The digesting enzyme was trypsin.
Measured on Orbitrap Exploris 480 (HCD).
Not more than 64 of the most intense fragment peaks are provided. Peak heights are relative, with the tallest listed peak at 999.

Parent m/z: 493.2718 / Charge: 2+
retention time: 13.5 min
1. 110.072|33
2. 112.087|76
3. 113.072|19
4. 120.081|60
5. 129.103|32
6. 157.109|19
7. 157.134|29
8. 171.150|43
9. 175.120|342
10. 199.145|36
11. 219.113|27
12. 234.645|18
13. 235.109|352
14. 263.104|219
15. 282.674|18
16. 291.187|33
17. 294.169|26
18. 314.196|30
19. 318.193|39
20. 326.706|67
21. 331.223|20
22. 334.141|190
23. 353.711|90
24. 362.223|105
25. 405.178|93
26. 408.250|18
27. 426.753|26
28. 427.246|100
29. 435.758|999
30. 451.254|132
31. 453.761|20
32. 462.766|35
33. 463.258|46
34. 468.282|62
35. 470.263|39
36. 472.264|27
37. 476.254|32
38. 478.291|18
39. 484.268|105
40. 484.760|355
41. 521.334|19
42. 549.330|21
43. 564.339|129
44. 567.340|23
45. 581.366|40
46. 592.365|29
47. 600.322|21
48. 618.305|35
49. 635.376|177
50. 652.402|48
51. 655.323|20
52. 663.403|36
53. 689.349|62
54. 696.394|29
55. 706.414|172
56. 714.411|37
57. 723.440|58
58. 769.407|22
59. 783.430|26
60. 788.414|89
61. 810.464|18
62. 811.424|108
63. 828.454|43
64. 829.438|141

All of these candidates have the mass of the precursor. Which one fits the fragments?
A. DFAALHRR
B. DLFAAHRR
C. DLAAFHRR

The answer is A. b and y ions matched in the spectrum: 15 for A, 6 for B and 6 for C.

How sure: secure, 99%
Assignments: y7++ 435.758, p-NH3++ 484.760, a2 235.109, y1 175.120, b2 263.104, b3 334.141, y5-NH3 635.376, y6-NH3 706.414, y3-NH3 451.254, y4-NH3 564.339, b7 811.424, y6++ 362.223, p-H2O++ 484.268, y7-NH3++ 427.246, b4 405.178, y6-NH3++ 353.711, R-NH3 immonium 112.087, y5++ 326.706, y3 468.282, F immonium 120.081, y6 723.440, y5 652.402, y4 581.366, y5-NH3++ 318.193, H immonium 110.072, y4++ 291.187, y2-NH3 314.196, internal-FA 219.113, a7 783.430, internal-HR 294.169, b6 655.323, y2 331.223, y1-H2O 157.109, internal-ALHR 478.291, y4-NH3++ 282.674